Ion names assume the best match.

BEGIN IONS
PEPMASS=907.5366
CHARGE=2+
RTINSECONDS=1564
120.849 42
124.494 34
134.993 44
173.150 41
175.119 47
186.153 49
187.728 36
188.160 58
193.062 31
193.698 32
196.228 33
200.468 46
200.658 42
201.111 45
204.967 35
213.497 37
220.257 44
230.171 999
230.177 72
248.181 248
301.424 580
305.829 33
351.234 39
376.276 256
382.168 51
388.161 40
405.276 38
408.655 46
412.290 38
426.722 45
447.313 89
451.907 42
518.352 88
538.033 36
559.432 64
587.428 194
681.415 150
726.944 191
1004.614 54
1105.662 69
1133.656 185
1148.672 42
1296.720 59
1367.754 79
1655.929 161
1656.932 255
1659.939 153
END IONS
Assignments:
y1 +K(+229.16) 376.276
y2 +A 447.313
y3 +A 518.352
y4 +Y 681.415
b1 +(+229.16)-K(+229.16) 587.428
b5 1004.614
b6 +E 1133.656
b7 +Y 1296.720
b8 +A 1367.754
a1 559.432
a6 1105.662
intact tag 230.171
Suggested sequence: (+229.16)-K(+229.16)TSTQEYAAK(+229.16) 0.99
Elemental formula: C72[13C]12H139N16[15N]3O24
Calculated mass: 1813.0554 Da
Bond coverage: 6 of 9
Source protein: Calcium/calmodulin-dependent protein kinase type II subunit gamma (Camk2g, Q923T9)
Position in protein: 34-43
Measured neutral mass: 1813.059 Da

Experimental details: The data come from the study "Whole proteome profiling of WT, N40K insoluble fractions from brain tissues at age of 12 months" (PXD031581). The sample comes from Mus musculus. Enzyme: trypsin. Spectra were recorded on Q Exactive HF using HCD fragmentation.